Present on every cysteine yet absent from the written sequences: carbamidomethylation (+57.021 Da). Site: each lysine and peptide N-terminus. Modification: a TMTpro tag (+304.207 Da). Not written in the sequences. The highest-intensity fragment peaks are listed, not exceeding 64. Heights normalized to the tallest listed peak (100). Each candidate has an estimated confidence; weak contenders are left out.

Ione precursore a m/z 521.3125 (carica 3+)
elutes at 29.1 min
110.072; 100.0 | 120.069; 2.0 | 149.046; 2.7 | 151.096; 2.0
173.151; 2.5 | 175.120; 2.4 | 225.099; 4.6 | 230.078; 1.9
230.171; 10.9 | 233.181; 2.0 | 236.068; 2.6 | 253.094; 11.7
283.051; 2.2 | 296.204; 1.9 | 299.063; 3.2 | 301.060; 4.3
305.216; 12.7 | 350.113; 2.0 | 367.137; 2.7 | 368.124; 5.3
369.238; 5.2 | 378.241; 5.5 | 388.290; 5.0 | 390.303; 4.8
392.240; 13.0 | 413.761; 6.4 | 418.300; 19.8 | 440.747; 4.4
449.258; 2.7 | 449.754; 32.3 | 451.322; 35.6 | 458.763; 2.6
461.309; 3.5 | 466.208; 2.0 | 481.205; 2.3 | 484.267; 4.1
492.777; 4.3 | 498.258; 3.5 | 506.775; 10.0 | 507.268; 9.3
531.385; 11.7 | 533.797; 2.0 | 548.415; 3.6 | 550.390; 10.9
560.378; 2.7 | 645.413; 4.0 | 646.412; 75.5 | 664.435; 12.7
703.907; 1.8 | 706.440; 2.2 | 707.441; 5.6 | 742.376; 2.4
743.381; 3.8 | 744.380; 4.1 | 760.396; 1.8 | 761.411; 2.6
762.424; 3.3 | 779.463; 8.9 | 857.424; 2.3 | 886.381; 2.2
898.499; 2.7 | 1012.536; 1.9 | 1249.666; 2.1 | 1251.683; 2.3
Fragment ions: 451.322 -> y1 +K, 550.390 -> y2 +V, 664.435 -> y3 +N, 779.463 -> y4 +D, 458.763 -> y5++ +H, 418.300 -> b1 +L, 531.385 -> b2 +L, 646.412 -> b3 +D, 392.240 -> b4++ +H, 898.499 -> b5 +D, 449.754 -> b5++, 1012.536 -> b6 +N, 506.775 -> b6++, 507.268 -> y6-H2O++, 440.747 -> b5-H2O++, 498.258 -> b6-NH3++, 390.303 -> a1, 225.099 -> internal DH-CO, 230.078 -> internal DN, 253.094 -> internal DH, 367.137 -> internal HDN, 368.124 -> internal DHD, 466.208 -> internal HDNV, 481.205 -> internal LDHD, 110.072 -> H immonium, 305.216 -> tag ion
Top candidate: LLDHDNVK, 0.99
Elemental formula: C57[13C]14H118N14[15N]4O20 | Bond coverage: 7 of 7 | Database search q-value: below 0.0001 | From protein: Ganglioside-induced differentiation-associated protein 1 (Gdap1, O88741) | Taxon: Mus musculus | Measured neutral mass: 1560.916 Da | Residues whose order the peaks leave open: none

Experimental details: Taxonomy: Mus musculus. The sample: material: medial prefrontal cortex. The sample was digested using trypsin. Acquired on Orbitrap Fusion Lumos.